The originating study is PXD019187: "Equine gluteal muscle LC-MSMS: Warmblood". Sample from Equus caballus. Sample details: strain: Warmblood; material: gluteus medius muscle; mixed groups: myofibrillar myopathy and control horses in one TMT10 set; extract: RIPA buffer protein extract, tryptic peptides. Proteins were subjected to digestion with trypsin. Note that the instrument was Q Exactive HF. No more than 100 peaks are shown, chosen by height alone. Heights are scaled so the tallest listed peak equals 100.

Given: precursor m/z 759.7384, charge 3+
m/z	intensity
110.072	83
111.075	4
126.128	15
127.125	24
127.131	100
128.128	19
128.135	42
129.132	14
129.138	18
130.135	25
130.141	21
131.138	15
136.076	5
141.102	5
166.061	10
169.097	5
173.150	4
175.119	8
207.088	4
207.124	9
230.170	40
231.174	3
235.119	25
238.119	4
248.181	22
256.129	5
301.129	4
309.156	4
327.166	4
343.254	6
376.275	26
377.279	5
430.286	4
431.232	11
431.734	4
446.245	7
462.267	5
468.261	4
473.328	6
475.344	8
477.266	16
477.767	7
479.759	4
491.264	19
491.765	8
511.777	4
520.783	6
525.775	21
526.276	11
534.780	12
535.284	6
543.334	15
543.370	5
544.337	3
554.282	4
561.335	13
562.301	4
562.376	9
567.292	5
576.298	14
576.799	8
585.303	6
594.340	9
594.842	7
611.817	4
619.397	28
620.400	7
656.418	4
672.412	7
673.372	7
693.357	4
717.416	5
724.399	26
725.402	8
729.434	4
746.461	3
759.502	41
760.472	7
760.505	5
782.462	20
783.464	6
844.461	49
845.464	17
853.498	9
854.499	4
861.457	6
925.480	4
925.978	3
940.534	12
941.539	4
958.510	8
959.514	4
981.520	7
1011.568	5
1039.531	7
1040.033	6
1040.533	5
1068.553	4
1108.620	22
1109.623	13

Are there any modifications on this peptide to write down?
Yes, it bears a TMT 6/10/11-plex tag on the N-terminus and a TMT 6/10/11-plex tag on K18.

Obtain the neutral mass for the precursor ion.
In daltons, 2276.193, from (m/z − 1.00728) × 3.

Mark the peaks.
127.131 [reporter], 110.072 [imm(H)], 844.461 [b6+], 128.135 [reporter], 230.170 [intact tag], 619.397 [y4+], 376.275 [y1+], 130.135 [reporter], 127.125 [reporter], 1108.620 [y9+], 525.775 [b8-H2O++], 130.141 [reporter], 782.462 [y5+], 491.264 [b7++], 128.128 [reporter], 129.138 [reporter], 845.464 [b6+ 13C], 126.128 [reporter], 131.138 [reporter], 576.298 [b9-H2O++], 129.132 [reporter], 1109.623 [y9+ 13C], 940.534 [y7+], 534.780 [b8++], 526.276 [b8-H2O++ 13C], 853.498 [y6+], 562.376 [y3+], 491.765 [b7++ 13C], 576.799 [b9-H2O++ 13C], 475.344 [y2+], 672.412 [b4+], 620.400 [y4+ 13C], 981.520 [b7+], 783.464 [y5+ 13C], 343.254 [b1+], 585.303 [b9++], 535.284 [b8++ 13C], 169.097 [internal PA], 256.129 [internal PAS], 1011.568 [y8+], 136.076 [imm(Y)], 543.370 [b3+], 141.102 [internal PA-CO], 377.279 [y1+ 13C], 941.539 [y7+ 13C], 430.286 [b2+], 111.075 [imm(H) 13C], 1068.553 [b8+], 327.166 [internal PASA], 729.434 [b5+], 238.119 [internal PAS-H2O], 854.499 [y6+ 13C], 231.174 [intact tag 13C]

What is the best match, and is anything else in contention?
[+229.1629]-LSLEGDHSTPASAYGSVK[+229.1629], firm, 99%

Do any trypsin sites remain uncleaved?
No missed cleavages.

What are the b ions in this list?
b1, b2, b3, b4, b5, b6, b7, b8 and b9.